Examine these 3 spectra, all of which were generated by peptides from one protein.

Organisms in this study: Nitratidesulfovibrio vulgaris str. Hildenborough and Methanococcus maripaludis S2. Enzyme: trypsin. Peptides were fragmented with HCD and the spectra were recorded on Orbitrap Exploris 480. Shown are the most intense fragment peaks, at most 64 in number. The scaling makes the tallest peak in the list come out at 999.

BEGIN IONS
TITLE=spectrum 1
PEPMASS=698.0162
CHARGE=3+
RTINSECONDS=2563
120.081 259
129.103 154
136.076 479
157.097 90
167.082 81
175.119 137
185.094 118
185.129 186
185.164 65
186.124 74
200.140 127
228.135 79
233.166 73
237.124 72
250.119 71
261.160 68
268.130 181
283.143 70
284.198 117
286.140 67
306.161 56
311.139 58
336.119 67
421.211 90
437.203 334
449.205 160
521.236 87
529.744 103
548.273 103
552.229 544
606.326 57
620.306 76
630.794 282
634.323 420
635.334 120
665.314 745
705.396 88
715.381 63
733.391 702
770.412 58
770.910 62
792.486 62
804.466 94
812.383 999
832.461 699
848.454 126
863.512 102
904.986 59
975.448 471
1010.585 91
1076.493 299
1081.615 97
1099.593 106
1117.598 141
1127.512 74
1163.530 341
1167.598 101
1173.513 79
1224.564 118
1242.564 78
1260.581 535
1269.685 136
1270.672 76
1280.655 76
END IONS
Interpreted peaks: y1+ +R = 175.119; y2+ +M = 306.161; y3+ +M = 437.203; y4+ +D = 552.229; y5+ +I = 665.314; y6+ +F = 812.383; y7+ +Y = 975.448; y8+ +T = 1076.493; y9+ +S = 1163.530; y10+ +P = 1260.581; y10++ = 630.794; b2+ +GK = 186.124; b5+ +GYD = 521.236; b6+ +I = 634.323; b7+ +V = 733.391; b8+ +V = 832.461; b11+ +PST = 1117.598; b12+ +Y = 1280.655; b14++ +FI = 770.910; y8-H2O++ = 529.744; y10-H2O+ = 1242.564; b7-H2O+ = 715.381; b11-H2O+ = 1099.593; a6+ = 606.326; a7+ = 705.396; a8+ = 804.466; internal-PS-CO = 157.097; internal-PS-H2O = 167.082; internal-PS = 185.094; internal-FI-CO = 233.166; internal-FI = 261.160; internal-PST-H2O = 268.130; internal-YF-CO = 283.143; internal-PST = 286.140; internal-YF = 311.139; internal-GYD = 336.119; internal-GYDI = 449.205; immonium F = 120.081; immonium Y = 136.076
Possible peptides:
- GKGYDIVVPSTYFIDMMR [high, 99%]

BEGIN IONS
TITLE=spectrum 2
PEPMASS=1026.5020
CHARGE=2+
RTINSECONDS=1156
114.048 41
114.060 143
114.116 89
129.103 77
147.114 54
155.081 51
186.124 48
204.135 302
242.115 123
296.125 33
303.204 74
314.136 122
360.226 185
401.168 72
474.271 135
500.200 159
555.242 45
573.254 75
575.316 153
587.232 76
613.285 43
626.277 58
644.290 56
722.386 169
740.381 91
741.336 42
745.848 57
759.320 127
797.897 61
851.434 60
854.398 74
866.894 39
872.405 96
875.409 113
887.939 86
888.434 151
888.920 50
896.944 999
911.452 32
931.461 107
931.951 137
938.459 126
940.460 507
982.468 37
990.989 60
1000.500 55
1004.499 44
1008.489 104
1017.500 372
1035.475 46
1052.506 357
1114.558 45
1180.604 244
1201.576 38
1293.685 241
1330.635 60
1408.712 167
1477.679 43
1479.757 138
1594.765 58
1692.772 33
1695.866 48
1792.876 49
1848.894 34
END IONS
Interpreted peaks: y1+ +K = 147.114; y2+ +G = 204.135; y3+ +V = 303.204; y4+ +G = 360.226; y5+ +N = 474.271; y6+ +T = 575.316; y7+ +F = 722.386; y8+ +E = 851.434; y9+ +S = 938.459; y10+ +N = 1052.506; y11+ +K = 1180.604; y12+ +L = 1293.685; y13+ +D = 1408.712; y14+ +A = 1479.757; y14++ = 740.381; y15+ +D = 1594.765; y15++ = 797.897; y17+ +PT = 1792.876; y17++ = 896.944; y18++ +S = 940.460; y19++ +T = 990.989; b6+ = 573.254; b7+ +A = 644.290; b8+ +D = 759.320; b9+ +L = 872.405; b10+ +K = 1000.500; b11+ +N = 1114.558; b12+ +S = 1201.576; b13+ +E = 1330.635; b14+ +F = 1477.679; b16+ +TN = 1692.772; b17++ +G = 875.409; y1-H2O+ = 129.103; y2-H2O+ = 186.124; y10-NH3+ = 1035.475; y17-H2O++ = 887.939; y17-NH3++ = 888.434; y18-H2O++ = 931.461; y18-NH3++ = 931.951; y19-NH3++ = 982.468; b2-H2O+ = 155.081; b3-H2O+ = 242.115; b6-H2O+ = 555.242; b7-H2O+ = 626.277; b9-H2O+ = 854.398; b17-NH3++ = 866.894; precursor-H2O++ = 1017.500; internal-PTD-H2O = 296.125; internal-PTD = 314.136; internal-SPTD = 401.168; internal-PTDAD = 500.200; internal-PTDADL = 613.285
Possible peptides:
- ATSPTDADLKNSEFTNGVGK [high, 99%]

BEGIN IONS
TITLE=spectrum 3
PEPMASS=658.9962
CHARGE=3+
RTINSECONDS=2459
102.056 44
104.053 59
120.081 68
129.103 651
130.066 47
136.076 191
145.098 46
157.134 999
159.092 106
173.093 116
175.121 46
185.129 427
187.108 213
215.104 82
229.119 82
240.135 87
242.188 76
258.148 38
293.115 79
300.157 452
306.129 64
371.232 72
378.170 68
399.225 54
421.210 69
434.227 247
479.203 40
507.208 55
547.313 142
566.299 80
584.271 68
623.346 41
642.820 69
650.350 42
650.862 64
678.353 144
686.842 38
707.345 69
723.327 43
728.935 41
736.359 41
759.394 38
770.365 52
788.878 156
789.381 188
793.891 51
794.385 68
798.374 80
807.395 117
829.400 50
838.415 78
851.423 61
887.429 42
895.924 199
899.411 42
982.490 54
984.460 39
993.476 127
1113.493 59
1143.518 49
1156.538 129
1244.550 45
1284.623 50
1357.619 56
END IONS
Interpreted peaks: y3+ +TAD = 306.129; y4+ +K = 434.227; y5+ +L = 547.313; y6+ +M = 678.353; y7+ +E = 807.395; y8+ +W = 993.476; y9+ +Y = 1156.538; y10+ +K = 1284.623; y10++ = 642.820; y11++ +E = 707.345; y12++ +Y = 788.878; y13++ +V = 838.415; y14++ +D = 895.924; b2+ +AL = 185.129; b3+ +D = 300.157; b4+ +V = 399.225; b8+ = 982.490; y7-H2O+ = 789.381; y13-H2O++ = 829.400; a2+ = 157.134; a4+ = 371.232; internal-TA-CO = 145.098; internal-TA = 173.093; internal-DV-CO = 187.108; internal-DV = 215.104; internal-LD = 229.119; internal-EK-H2O = 240.135; internal-LK = 242.188; internal-EK = 258.148; internal-YE = 293.115; internal-DVY = 378.170; internal-YEK = 421.210; internal-DVYE = 507.208; internal-YEKY = 584.271; immonium E = 102.056; immonium M = 104.053; immonium Y = 136.076; immonium W = 159.092
Possible peptides:
- ALDVYEKYWEMLKTAD [high, 99%]

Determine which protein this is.
Polyamine ABC transporter, periplasmic polyamine-binding protein (DVU_0095, Q72FW8, Nitratidesulfovibrio vulgaris).

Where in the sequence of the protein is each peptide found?
GKGYDIVVPSTYFIDMMR (71-88), ATSPTDADLKNSEFTNGVGK (310-329), ALDVYEKYWEMLKTAD (330-345).

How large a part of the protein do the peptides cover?
A total of 54 of 345 residues (16%).